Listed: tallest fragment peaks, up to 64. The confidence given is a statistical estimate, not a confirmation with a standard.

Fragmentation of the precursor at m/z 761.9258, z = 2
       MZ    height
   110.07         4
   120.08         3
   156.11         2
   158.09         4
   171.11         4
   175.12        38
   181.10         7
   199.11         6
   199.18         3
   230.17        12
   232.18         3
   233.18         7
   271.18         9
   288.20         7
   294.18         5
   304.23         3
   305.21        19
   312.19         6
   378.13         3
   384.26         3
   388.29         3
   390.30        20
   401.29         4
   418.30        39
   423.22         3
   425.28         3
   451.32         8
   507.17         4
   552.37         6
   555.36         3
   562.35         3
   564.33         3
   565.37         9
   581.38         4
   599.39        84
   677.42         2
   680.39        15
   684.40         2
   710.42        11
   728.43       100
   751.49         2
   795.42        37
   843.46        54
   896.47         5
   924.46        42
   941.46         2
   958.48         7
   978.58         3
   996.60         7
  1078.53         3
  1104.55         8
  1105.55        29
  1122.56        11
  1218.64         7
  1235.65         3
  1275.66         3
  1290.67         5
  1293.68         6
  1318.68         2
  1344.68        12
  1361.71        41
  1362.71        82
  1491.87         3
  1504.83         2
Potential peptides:
1) (tmtpro)-IFDDEPTIIR	99%
Modified residues: a TMTpro tag on the N-terminus; Elemental formula: C63[13C]7H112N14[15N]2O21; Calculated mass: 1521.8363 Da; Explained intensity: 71%; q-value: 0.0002; Order not shown by the fragments: P6-T7
Matched peaks: 120.08 (imm(F)) | 158.09 (y1-NH3) | 171.11 (internal-PT-CO) | 175.12 (y1) | 181.10 (internal-PT-H2O) | 199.11 (internal-PT) | 271.18 (y2-NH3) | 288.20 (y2) | 294.18 (internal-PTI-H2O) | 305.21 (intact tag) | 312.19 (internal-PTI) | 378.13 (internal-FDD) | 384.26 (y3-NH3) | 390.30 (a1) | 401.29 (y3) | 418.30 (b1) | 425.28 (internal-PTII) | 507.17 (internal-FDDE) | 565.37 (b2) | 581.38 (y5-H2O) | 599.39 (y5) | 680.39 (b3) | 710.42 (y6-H2O) | 728.43 (y6) | 795.42 (b4) | 843.46 (y7) | 896.47 (a5) | 924.46 (b5) | 941.46 (y8-NH3) | 958.48 (y8) | 1104.55 (b7-H2O) | 1105.55 (y9) | 1122.56 (b7) | 1235.65 (b8)

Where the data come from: The sample was sourced from Mus musculus. Sample details: strain: C57BL/6J; genotype: wild type; mixed in run: ages 6, 15, 24 and 30 months. The proteins had been digested by trypsin. The data come from Orbitrap Fusion Lumos.